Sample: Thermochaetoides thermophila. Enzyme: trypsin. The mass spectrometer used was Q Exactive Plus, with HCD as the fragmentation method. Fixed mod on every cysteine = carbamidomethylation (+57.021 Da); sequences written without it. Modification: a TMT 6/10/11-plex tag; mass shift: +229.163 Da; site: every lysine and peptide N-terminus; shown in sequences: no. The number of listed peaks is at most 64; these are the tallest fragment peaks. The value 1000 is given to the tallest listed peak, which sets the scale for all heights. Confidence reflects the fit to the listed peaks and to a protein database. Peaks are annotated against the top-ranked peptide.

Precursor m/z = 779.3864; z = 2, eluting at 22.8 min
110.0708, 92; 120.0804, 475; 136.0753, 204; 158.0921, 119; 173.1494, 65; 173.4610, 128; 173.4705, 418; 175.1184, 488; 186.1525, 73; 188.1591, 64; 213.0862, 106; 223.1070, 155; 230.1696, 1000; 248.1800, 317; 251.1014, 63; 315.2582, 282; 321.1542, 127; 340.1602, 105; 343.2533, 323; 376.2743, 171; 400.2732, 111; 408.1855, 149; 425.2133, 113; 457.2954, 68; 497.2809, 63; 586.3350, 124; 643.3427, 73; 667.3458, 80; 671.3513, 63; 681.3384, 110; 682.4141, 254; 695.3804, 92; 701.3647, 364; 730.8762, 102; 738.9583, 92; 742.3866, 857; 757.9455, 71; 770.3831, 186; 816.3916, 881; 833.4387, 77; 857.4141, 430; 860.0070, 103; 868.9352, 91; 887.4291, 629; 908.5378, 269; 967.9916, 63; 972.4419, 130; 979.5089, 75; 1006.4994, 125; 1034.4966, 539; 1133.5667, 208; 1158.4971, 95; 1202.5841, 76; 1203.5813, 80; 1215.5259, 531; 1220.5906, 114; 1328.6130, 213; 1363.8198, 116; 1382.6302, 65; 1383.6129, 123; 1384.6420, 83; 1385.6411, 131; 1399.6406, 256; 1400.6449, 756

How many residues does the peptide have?
Length: 12 residues.

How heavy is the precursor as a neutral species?
Evaluating 2 × (m/z − 1.00728) gives 1556.758 Da.

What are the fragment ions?
120.08 [immonium F]; 136.08 [immonium Y]; 158.09 [y1-NH3]; 175.12 [y1]; 223.11 [SY-CO internal]; 230.17 [intact tag]; 251.10 [SY internal]; 315.26 [a1]; 321.15 [y2-NH3]; 343.25 [b1]; 400.27 [b2]; 408.19 [y3-NH3]; 425.21 [y3]; 457.30 [b3]; 586.34 [b4]; 671.35 [y5]; 701.36 [b5]; 742.39 [y6]; 770.38 [parent-H2O++]; 816.39 [b6]; 857.41 [y7]; 887.43 [b7]; 972.44 [y8]; 1006.50 [a8]; 1034.50 [b8]; 1133.57 [b9]; 1158.50 [y10]; 1202.58 [b10-H2O]; 1203.58 [b10-H2O isotope]; 1215.53 [y11]; 1220.59 [b10]

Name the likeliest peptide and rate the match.
LGGEDDAFVSYR
Certainty: very high, 99%
Competing matches: none